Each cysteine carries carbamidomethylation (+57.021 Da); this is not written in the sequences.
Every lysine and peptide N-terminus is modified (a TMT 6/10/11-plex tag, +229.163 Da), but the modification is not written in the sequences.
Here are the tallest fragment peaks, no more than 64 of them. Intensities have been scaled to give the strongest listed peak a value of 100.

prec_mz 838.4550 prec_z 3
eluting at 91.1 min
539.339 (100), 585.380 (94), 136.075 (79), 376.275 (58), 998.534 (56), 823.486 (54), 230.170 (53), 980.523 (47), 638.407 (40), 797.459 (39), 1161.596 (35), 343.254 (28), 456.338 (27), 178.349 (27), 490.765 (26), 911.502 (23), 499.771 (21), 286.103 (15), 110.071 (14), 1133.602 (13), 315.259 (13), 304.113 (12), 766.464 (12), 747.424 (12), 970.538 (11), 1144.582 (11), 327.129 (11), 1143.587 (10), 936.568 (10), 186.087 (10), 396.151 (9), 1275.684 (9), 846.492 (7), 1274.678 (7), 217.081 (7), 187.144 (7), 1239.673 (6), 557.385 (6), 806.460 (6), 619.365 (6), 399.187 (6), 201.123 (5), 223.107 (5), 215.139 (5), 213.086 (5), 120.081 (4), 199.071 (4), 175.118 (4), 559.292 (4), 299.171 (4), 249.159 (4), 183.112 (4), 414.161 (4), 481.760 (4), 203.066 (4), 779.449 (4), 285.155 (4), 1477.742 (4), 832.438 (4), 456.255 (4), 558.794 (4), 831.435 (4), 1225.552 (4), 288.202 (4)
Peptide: IIEPDNSYISDTLGQVYK (prob. 99%)
Calculated monoisotopic mass: 2512.3467 Da
Mass error: -1.4 ppm
Explained intensity: 84%
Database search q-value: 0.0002
Source protein: Sterile alpha motif domain-containing protein 9 (SAMD9, Q5K651)
Location: 1111-1128
Taxon: Homo sapiens
Order not fixed by the main ion series: P4-D5, S10-T12
Explained peaks:
imm(Y)	136.075
int IS-H2O	183.112
int GQ	186.087
int TL-CO	187.144
int DT-H2O	199.071
int IS	201.123
int SD	203.066
int PD	213.086
int TL	215.139
int DT	217.081
cleaved tag	230.170
int GQV	285.155
int SDT-H2O	286.103
int LGQ	299.171
int SDT	304.113
a_1	315.259
int PDN	327.129
b_1	343.254
y_1	376.275
int PDNS	414.161
b_2	456.338
y_2	539.339
a_3	557.385
b_3	585.380
y_3	638.407
y_4	766.464
b_5-H2O	779.449
b_5	797.459
y_5-NH3	806.460
y_5	823.486
b_6	911.502
y_6	936.568
a_7	970.538
b_7-H2O	980.523
b_7	998.534
a_8	1133.602
b_8-H2O	1143.587
b_8-H2O iso1	1144.582
b_8	1161.596
y_9	1239.673
b_9	1274.678
b_9 iso1	1275.684

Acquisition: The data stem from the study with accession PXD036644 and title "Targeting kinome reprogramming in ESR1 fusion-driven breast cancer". Organisms in this study: Homo sapiens and Mus musculus. Conditions of this sample: material: patient-derived xenograft tumor; clinical group: ER-positive breast cancer; fraction: 05. The protease used was trypsin. The spectra come from LTQ Orbitrap, and fragmentation was by HCD.